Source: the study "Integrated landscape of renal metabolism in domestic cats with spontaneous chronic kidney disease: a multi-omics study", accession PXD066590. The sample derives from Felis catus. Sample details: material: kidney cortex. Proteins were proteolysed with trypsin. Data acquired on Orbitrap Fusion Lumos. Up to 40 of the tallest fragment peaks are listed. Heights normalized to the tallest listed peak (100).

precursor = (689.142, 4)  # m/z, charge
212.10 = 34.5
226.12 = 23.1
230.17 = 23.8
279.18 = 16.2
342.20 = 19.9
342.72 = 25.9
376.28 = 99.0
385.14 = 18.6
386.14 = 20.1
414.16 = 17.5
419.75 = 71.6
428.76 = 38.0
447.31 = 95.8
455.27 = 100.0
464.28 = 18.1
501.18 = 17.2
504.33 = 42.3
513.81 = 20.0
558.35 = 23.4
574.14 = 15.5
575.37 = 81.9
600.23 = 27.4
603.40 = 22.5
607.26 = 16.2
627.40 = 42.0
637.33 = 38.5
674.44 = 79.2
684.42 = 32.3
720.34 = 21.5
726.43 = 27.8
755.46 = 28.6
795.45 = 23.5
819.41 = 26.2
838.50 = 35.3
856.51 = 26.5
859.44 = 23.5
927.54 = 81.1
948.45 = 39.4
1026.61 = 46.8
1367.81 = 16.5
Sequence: (tmt)-LVGQGATAVLLDLPNSDGEVQAK(tmt)
Match probability: 99%
Calculated mass: 2752.5377 Da; Cleavages seen: 12 of 22; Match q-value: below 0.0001; Organism: Felis catus; Order not fixed by the main ion series: L1-Q4, L10-D12, P14-E19
Fragment assignments:
- y1+, 376.28
- y2+, 447.31
- y3+, 575.37
- b8+, 927.54
- y4+, 674.44
- b9+, 1026.61
- b4+, 627.40
- y10++, 637.33
- b7-H2O+, 838.50
- internal-PN, 212.10
- b5+, 684.42
- b6+, 755.46
- internal-PNSDGE, 600.23
- b7+, 856.51
- tag ion, 230.17
- y3-NH3+, 558.35
- internal-LLD, 342.20
- internal-PNSD, 414.16
- b12+, 1367.81